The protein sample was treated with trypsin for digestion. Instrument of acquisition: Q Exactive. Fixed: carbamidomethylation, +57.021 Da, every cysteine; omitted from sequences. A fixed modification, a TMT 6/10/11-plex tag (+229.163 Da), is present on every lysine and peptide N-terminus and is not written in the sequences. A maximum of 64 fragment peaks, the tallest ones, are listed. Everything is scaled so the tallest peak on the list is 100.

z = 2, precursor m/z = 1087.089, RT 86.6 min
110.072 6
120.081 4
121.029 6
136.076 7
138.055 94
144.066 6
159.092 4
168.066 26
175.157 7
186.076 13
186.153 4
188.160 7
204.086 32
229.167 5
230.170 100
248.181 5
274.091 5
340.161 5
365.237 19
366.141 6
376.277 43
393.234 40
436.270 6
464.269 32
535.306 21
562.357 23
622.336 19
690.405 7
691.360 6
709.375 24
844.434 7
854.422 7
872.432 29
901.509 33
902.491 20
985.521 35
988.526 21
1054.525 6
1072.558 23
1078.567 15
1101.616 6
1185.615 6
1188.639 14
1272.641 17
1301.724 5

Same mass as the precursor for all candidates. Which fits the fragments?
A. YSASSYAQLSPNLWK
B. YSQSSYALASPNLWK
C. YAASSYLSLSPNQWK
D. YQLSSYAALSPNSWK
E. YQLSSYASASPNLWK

Candidate C, YAASSYLSLSPNQWK.

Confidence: 0.99
Annotated peaks: 230.17 (whole tag), 376.28 (y1), 393.23 (b1), 985.52 (b7), 901.51 (y5), 464.27 (b2), 872.43 (b6), 709.38 (b5), 562.36 (y2), 1072.56 (b8), 535.31 (b3), 988.53 (y6), 365.24 (a1), 622.34 (b4), 1078.57 (precursor-NH3^2+), 1188.64 (y8), 844.43 (a6), 690.41 (y3), 136.08 (Y immonium), 854.42 (b6-H2O), 1185.62 (b9), 691.36 (b5-H2O), 1101.62 (y7), 1054.53 (b8-H2O), 436.27 (a2), 1301.72 (y9), 340.16 (PNQ internal), 159.09 (W immonium)